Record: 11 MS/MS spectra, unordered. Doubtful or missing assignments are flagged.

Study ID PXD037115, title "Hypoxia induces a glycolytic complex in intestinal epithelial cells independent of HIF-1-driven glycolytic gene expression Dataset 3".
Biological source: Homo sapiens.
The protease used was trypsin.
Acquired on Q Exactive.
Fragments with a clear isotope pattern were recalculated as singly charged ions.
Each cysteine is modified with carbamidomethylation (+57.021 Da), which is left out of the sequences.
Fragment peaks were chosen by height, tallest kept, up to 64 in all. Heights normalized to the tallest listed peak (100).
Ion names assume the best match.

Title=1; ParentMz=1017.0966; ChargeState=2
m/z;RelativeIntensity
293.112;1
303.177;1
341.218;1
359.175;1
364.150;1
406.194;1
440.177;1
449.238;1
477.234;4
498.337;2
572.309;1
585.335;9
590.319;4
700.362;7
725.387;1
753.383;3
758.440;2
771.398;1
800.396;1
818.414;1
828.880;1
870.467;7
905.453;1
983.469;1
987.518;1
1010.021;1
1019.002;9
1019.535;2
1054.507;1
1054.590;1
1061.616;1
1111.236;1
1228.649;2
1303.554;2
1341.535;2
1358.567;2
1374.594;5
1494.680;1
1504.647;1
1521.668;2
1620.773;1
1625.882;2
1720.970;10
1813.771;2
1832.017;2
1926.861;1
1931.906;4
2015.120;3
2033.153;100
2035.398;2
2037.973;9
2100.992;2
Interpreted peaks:
| m/z | ion |
|---|---|
| 498.34 | y4 |
| 1720.97 | y16 |
| 818.41 | b8 |
| 905.45 | b9 |
| 1832.02 | y17-NH3 |
| 800.40 | b8-H2O |
| 2033.15 | prec |
Ranking: {"IAQPGDHVSVTGIFLPILR": "low"}

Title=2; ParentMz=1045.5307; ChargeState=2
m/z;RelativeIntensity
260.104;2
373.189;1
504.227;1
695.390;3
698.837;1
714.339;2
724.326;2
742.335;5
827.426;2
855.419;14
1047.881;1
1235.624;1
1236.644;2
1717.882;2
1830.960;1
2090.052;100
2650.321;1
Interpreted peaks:
| m/z | ion |
|---|---|
| 695.39 | y5 |
| 1235.62 | y11 |
| 1717.88 | y15 |
| 1830.96 | y16 |
| 260.10 | b2 |
| 373.19 | b3 |
| 504.23 | b4 |
| 742.34 | b6 |
| 855.42 | b7 |
| 724.33 | b6-H2O |
| 714.34 | a6 |
| 827.43 | a7 |
| 2090.05 | prec |
Ranking: {"MQIMTHLPGAISDMIYIR": "high"}

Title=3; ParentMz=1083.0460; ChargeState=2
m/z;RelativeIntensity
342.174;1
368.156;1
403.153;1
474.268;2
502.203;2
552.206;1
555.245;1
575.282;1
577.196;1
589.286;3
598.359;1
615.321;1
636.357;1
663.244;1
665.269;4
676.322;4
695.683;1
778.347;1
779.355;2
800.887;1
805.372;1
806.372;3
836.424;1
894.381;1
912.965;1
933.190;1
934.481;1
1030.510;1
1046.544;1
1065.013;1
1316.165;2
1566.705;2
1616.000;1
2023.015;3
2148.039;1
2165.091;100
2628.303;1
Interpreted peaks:
| m/z | ion |
|---|---|
| 474.27 | y4 |
| 589.29 | y5 |
| 676.32 | y6 |
| 805.37 | y7 |
| 1046.54 | y9 |
| 2023.02 | y17 |
| 342.17 | b4 |
| 502.20 | b5 |
| 665.27 | b6 |
| 778.35 | b7 |
| 2165.09 | prec |
Ranking: {"AAAQCYIDLIIKESDNNVK": "high"}

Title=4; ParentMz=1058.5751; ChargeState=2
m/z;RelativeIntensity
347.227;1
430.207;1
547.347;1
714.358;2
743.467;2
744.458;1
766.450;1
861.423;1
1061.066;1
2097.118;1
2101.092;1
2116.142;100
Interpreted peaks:
| m/z | ion |
|---|---|
| 347.23 | y3 |
| 547.35 | y5 |
| 743.47 | y7 |
| 714.36 | b7 |
| 861.42 | b8 |
| 2116.14 | prec |
Ranking: {"AAWEAGKFGNEVIPVTVTVK": "high"}

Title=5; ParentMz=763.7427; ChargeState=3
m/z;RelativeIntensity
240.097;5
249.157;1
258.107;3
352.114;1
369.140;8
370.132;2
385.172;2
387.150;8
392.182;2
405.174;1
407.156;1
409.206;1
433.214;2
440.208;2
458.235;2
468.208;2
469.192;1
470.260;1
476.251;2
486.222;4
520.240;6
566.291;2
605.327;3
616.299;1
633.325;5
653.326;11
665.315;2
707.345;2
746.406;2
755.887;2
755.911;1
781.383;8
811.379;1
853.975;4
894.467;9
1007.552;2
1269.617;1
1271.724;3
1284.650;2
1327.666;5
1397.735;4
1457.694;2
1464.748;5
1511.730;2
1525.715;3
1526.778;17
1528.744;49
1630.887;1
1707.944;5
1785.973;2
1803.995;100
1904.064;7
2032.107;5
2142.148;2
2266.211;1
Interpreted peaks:
| m/z | ion |
|---|---|
| 458.24 | y4 |
| 1284.65 | y11 |
| 1397.74 | y12 |
| 755.91 | y13 2+ |
| 853.98 | y15 2+ |
| 1804.00 | y16 |
| 2032.11 | y18 |
| 258.11 | b2 |
| 387.15 | b3 |
| 486.22 | b4 |
| 1785.97 | y16-H2O |
| 1007.55 | y18-H2O 2+ |
| 2142.15 | y19-H2O |
| 240.10 | b2-H2O |
| 369.14 | b3-H2O |
| 468.21 | b4-H2O |
| 469.19 | b4-NH3 |
Ranking: {"EQEVPPVIITETPLREPADR": "high"}

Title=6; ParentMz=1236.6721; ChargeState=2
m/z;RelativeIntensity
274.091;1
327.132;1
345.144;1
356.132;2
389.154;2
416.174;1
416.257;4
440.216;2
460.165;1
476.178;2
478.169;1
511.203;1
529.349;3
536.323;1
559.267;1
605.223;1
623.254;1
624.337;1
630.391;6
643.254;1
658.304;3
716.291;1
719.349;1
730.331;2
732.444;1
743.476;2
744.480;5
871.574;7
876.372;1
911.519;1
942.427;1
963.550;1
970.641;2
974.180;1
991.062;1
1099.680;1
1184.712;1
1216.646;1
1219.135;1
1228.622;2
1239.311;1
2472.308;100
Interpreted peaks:
| m/z | ion |
|---|---|
| 416.26 | y3 |
| 529.35 | y4 |
| 630.39 | y5 |
| 743.48 | y6 |
| 871.57 | y7 |
| 970.64 | y8 |
| 963.55 | y16 2+ |
| 476.18 | b5 |
| 876.37 | b9 |
| 911.52 | y15-NH3 2+ |
| 2472.31 | prec |
Ranking: {"MADSAASLEQQLEQVKLTLLQR": "high"}

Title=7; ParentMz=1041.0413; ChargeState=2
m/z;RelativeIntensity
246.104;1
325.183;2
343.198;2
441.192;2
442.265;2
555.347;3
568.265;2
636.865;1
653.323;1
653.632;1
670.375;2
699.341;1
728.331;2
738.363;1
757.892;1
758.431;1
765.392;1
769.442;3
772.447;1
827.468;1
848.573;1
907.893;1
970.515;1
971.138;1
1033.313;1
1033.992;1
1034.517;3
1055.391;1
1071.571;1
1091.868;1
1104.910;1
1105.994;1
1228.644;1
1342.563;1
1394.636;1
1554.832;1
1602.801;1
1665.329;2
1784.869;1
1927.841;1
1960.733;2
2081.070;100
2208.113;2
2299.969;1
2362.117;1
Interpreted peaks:
| m/z | ion |
|---|---|
| 343.20 | b3 |
| 442.27 | b4 |
| 555.35 | b5 |
| 670.38 | b6 |
| 769.44 | b7 |
| 970.52 | b10 |
| 1071.57 | b11 |
| 757.89 | b15 2+ |
| 325.18 | b3-H2O |
| 2081.07 | prec |
Ranking: {"DKVVLDVGSGTGILCMFAAK": "high"}

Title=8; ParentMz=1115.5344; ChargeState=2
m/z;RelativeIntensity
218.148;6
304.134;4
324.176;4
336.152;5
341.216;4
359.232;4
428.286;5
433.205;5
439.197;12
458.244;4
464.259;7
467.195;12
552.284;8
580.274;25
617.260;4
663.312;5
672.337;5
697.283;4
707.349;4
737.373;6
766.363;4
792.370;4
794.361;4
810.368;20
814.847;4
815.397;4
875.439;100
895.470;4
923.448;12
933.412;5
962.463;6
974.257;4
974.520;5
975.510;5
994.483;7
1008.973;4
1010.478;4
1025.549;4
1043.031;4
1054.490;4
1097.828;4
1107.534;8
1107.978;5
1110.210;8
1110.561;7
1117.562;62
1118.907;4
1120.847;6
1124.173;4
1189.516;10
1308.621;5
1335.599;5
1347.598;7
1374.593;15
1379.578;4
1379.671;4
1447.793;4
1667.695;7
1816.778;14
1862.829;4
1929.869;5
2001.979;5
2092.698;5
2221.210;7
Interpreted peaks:
| m/z | ion |
|---|---|
| 875.44 | y8 |
| 974.52 | y9 |
| 304.13 | b3 |
| 467.20 | b4 |
| 580.27 | b5 |
| 810.37 | b7 |
| 923.45 | b8 |
| 1010.48 | b9 |
| 766.36 | y14-H2O 2+ |
| 663.31 | b6-H2O |
| 792.37 | b7-H2O |
| 439.20 | a4 |
| 552.28 | a5 |
Ranking: {"MTAYITELSDMVPTCSALAR": "high"}

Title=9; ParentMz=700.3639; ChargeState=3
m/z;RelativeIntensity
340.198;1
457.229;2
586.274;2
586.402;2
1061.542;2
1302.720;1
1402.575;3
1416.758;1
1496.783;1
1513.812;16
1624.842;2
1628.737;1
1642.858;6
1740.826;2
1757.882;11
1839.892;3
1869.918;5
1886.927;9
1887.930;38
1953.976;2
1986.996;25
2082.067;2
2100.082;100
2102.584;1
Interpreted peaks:
| m/z | ion |
|---|---|
| 586.40 | y5 |
| 1061.54 | y9 |
| 1302.72 | y11 |
| 1416.76 | y12 |
| 1513.81 | y13 |
| 1642.86 | y14 |
| 1757.88 | y15 |
| 1886.93 | y16 |
| 457.23 | b4 |
| 586.27 | b5 |
| 1839.89 | b16 |
| 1496.78 | y13-NH3 |
| 1624.84 | y14-H2O |
| 340.20 | internal PNK |
Ranking: {"IVEDEPNKICEADRVAIK": "very high"}

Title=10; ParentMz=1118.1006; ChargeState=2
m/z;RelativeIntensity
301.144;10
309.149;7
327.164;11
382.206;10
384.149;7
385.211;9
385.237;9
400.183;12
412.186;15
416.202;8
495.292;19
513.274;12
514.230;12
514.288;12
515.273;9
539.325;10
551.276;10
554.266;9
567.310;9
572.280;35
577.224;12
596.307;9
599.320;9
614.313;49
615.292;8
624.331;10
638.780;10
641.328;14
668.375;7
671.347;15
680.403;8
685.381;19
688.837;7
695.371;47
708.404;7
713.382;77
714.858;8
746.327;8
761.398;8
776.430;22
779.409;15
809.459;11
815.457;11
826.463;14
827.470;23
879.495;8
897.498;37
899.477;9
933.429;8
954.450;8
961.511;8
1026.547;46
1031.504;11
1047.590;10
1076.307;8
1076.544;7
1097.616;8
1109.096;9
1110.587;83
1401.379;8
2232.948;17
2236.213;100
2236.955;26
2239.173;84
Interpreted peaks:
| m/z | ion |
|---|---|
| 572.28 | y4 |
| 671.35 | y5 |
| 1110.59 | y9 |
| 961.51 | y17 2+ |
| 385.21 | b4 |
| 614.31 | b6 |
| 713.38 | b7 |
| 826.46 | b8 |
| 897.50 | b9 |
| 1026.55 | b10 |
| 554.27 | y4-H2O |
| 596.31 | b6-H2O |
| 695.37 | b7-H2O |
| 879.50 | b9-H2O |
| 685.38 | a7 |
| 1109.10 | prec-H2O 2+ |
| 327.16 | internal PTQ |
Ranking: {"EALAQTVLAEVPTQLVSYFR": "high"}

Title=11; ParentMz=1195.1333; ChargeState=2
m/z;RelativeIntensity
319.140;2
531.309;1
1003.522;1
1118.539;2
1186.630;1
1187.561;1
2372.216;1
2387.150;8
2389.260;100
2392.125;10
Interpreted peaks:
| m/z | ion |
|---|---|
| 531.31 | y5 |
| 319.14 | b3 |
| 1003.52 | b9 |
| 1118.54 | b10 |
| 1186.63 | prec-NH3 2+ |
| 2389.26 | prec |
Ranking: {"NGFIQSLKDDPSVSKEILAEAK": "low"}